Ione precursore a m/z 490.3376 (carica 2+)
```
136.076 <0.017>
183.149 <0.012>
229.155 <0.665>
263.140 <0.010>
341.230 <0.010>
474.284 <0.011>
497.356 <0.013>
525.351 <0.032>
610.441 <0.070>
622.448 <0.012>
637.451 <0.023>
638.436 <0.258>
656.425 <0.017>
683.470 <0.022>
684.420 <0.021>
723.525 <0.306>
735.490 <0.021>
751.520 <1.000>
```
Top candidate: LARALLLPL
Reliability: 55%
Alternative assignments: RLAALLLPL, probability 35%; LRAAILIIP, probability 5%
Assignments, taking the likeliest candidate:
  229.155 y2
  341.230 b3
  497.356 a5
  525.351 b5
  610.441 a6
  638.436 b6
  723.525 a7
  751.520 b7

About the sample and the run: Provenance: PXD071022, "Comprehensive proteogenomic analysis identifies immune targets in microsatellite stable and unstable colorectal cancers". organism=Homo sapiens. The sample: material: primary tumor tissue (colon); clinical group: colorectal adenocarcinoma; extract: HLA class I peptides (W6/32 immunoprecipitation). The workflow contained no protease digestion step. MS used: Orbitrap Ascend.